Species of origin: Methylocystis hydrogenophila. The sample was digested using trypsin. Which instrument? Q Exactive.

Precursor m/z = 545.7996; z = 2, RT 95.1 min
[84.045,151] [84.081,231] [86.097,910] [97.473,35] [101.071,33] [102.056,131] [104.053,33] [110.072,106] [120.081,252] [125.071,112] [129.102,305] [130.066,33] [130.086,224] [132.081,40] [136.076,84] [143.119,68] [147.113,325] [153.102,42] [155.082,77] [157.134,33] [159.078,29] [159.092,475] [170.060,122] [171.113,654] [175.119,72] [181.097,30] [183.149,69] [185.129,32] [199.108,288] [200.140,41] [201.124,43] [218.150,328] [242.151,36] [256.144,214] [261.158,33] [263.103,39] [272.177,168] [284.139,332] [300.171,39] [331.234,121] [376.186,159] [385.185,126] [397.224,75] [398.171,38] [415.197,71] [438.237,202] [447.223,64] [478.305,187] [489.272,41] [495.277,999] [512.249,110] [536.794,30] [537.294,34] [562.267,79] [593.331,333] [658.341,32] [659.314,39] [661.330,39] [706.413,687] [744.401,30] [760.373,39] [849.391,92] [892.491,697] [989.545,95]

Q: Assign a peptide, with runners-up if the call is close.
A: TPWIDFLAK (prob. 99%)

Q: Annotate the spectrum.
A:
mz,ion
84.081,K-NH3 immonium
86.097,L/I immonium
120.081,F immonium
129.102,y1-H2O
130.086,y1-NH3
147.113,y1
157.134,int(LA-CO)
159.092,W immonium
171.113,a2
181.097,b2-H2O
185.129,int(LA)
199.108,b2
200.140,y2-H2O
201.124,y2-NH3
218.150,y2
256.144,int(PW-CO)
261.158,int(FL)
263.103,int(DF)
272.177,int(WI-CO)
284.139,int(PW)
300.171,int(WI)
331.234,y3
376.186,int(IDF)
385.185,b3
397.224,int(PWI)
415.197,int(WID)
438.237,y7-NH3(2+)
447.223,int(DFLA)
478.305,y4
489.272,int(IDFL)
495.277,y8(2+)
512.249,int(PWID)
536.794,p-H2O(2+)
537.294,p-H2O(2+) M+1
562.267,int(WIDF)
593.331,y5
659.314,int(PWIDF)
706.413,y6
760.373,b6
892.491,y7
989.545,y8

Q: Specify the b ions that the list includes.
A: b2, b3 and b6.

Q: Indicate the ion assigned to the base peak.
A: Ion: y8(2+). m/z: 495.277. Corresponds to the last 8 residues (PWIDFLAK), charge 2+.

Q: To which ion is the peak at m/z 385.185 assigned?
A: The ion b3 gives the peak at m/z 385.185; it corresponds to the first 3 residues (TPW), charge 1+.

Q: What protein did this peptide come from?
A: phosphoserine transaminase (F7D13_10825, A0ABX6EKQ0, Methylocystis rosea), residues 294 to 302; number of other genes with the same peptide: 1.